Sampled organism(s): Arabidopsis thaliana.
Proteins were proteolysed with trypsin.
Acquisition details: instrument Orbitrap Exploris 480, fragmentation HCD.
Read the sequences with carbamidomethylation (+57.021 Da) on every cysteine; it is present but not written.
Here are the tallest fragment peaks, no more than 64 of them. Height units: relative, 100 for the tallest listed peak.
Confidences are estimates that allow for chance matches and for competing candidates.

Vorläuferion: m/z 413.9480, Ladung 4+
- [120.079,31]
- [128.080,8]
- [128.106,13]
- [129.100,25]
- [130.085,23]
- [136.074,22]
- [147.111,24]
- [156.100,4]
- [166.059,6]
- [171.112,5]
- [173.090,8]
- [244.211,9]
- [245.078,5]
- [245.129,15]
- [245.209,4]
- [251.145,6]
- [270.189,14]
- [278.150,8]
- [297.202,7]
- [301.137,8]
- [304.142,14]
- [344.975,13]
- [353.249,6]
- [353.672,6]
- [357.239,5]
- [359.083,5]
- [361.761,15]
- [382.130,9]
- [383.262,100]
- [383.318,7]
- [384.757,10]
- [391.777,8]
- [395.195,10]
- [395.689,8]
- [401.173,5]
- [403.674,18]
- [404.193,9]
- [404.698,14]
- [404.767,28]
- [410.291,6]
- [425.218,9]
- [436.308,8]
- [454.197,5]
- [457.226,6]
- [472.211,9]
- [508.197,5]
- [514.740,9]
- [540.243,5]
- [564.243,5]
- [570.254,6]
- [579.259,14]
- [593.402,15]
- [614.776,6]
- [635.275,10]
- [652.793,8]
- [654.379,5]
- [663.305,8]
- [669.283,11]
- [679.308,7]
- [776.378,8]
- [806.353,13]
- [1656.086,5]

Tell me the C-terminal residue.
Lysine, i.e. K.

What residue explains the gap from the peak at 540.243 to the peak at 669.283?
gap=129.040; residue=glutamate (E); residue mass=129.043

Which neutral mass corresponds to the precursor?
1651.763 Da, which is the difference m/z − 1.00728 multiplied by 4.

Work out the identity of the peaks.
147.11 = y1+ | 278.15 = y2+ | 425.22 = y3+ | 540.24 = y4+ | 669.28 = y5+ | 403.67 = y6++ | 472.21 = b4+ | 635.28 = b5+ | 614.78 = b10++ | 129.10 = y1-H2O+ | 130.09 = y1-NH3+ | 454.20 = b4-H2O+ | 679.31 = b11-H2O++ | 173.09 = a2+ | 382.13 = internal-HED | 401.17 = internal-ERD | 120.08 = immonium F | 136.07 = immonium Y

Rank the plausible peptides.
AERDYVIHEDFMK
Match confidence: 0.99

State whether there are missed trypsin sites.
1 skipped, after R3.

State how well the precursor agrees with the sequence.
Error in ppm: -2.1 (calculated m/z 413.9489).

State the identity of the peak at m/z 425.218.
m/z: 425.218 | Ion: y3+ | Description: the last 3 residues (FMK), charge 1+

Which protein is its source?
26S proteasome regulatory subunit 10B homolog A (RPT4A, Q9SEI3), residues 363 to 375 (shared; other genes: 4).